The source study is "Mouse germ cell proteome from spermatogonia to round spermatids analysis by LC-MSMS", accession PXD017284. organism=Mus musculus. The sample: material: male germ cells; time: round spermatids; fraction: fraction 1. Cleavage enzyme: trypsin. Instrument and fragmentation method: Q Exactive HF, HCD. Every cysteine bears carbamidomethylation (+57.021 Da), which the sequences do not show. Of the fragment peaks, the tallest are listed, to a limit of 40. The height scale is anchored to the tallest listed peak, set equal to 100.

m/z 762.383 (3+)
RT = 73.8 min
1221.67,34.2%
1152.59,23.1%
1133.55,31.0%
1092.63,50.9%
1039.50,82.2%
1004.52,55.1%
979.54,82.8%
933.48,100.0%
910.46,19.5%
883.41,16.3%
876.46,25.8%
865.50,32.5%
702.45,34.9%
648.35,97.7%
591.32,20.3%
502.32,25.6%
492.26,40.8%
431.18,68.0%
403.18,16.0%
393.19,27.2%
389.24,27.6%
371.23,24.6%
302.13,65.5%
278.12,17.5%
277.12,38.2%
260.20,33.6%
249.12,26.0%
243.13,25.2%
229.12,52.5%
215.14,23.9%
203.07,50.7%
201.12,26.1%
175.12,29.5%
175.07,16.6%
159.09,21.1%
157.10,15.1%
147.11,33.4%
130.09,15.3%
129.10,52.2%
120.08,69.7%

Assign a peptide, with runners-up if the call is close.
GVGPIKENDEIEAGIDGVVSMR
How sure: very high, 99%
Alternative assignments: nothing close

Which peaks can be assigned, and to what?
- a(2), 129.10
- b(2), 157.10
- y(1), 175.12
- int. ID-CO, 201.12
- int. EI-CO, 215.14
- int. ID, 229.12
- int. EI, 243.13
- y(3), 393.19
- y(4), 492.26
- y(5), 591.32
- y(6), 648.35
- y(8), 876.46
- b(9), 910.46
- y(9), 933.48
- y(10), 1004.52
- b(10), 1039.50
- y(11), 1133.55
- b(11), 1152.59

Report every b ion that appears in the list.
b2, b9, b10 and b11.